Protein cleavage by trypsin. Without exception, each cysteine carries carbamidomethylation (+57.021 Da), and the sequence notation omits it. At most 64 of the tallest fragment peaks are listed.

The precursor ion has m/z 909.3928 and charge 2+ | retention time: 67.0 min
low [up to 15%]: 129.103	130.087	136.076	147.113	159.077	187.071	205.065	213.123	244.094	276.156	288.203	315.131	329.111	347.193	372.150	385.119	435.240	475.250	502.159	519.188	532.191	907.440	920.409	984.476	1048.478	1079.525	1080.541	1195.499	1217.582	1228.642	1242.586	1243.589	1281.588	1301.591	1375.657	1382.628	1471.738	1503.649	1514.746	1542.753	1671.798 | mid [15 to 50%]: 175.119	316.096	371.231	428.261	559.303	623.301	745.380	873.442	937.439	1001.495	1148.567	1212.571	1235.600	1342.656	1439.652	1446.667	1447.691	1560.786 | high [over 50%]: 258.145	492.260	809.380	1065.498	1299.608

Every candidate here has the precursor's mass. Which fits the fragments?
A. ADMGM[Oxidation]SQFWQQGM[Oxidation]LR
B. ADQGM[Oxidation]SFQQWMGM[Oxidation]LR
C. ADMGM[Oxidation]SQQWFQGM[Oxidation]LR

B
Matched b and y ions stand at 5 for A, 15 for B and 5 for C.

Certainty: 99%
Peaks accounted for: 1299.61 [y10] | 809.38 [y6] | 1065.50 [y8] | 492.26 [y4] | 937.44 [y7] | 623.30 [y5] | 1235.60 [y10-CH4SO] | 1001.50 [y8-CH4SO] | 745.38 [y6-CH4SO] | 873.44 [y7-CH4SO] | 1212.57 [y9] | 1148.57 [y9-CH4SO] | 559.30 [y5-CH4SO] | 1439.65 [y12-CH4SO] | 428.26 [y4-CH4SO] | 175.12 [y1] | 288.20 [y2] | 159.08 [a2] | 1382.63 [y11-CH4SO] | 1048.48 [y8-NH3] | 1281.59 [y10-H2O] | 1503.65 [y12] | 372.15 [b4] | 244.09 [int. DQ] | 519.19 [b5] | 205.07 [int. GM[Oxidation]] | 920.41 [y7-NH3] | 187.07 [b2] | 502.16 [b5-NH3] | 315.13 [b3] | 435.24 [y3]